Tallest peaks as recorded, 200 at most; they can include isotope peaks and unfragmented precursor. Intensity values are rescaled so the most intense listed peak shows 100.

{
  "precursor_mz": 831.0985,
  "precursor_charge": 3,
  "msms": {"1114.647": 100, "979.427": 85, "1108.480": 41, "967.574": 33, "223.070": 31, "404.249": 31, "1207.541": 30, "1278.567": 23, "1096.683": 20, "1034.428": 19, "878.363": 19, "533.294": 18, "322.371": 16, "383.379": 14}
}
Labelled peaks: 404.25 y(4), 533.29 y(5) +E, 878.36 y(8) +DDD, 979.43 y(9) +T, 1108.48 y(10) +E, 1207.54 y(11) +V, 1278.57 y(12) +A, 967.57 b(9), 1114.65 b(10) +F
Candidates, best first:
1. VKLEDLVVAFVAVETDDDESVAK (confidence 90%)
Modifications: none
Elemental formula: C110H179N25O40
Calculated monoisotopic mass: 2490.2741 Da
Mass error: -0.2 ppm
Backbone bonds with an ion: 9 of 22
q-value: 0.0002
Protein: Threonine--tRNA ligase (thrS, A0A060HL75)
Order not shown by the fragments: V1-A9, S20-K23

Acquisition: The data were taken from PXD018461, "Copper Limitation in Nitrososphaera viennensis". This sample is of Nitrososphaera viennensis EN76 origin. Recorded for this sample: strain: EN76; material: cells; treatment: copper limitation (TETA chelator); time: 13 days; extract: TRIzol protein extract. The digesting enzyme was trypsin. The instrument was Q Exactive Plus. Processing: isotope clusters collapsed and converted to charge 1; other peaks left as measured.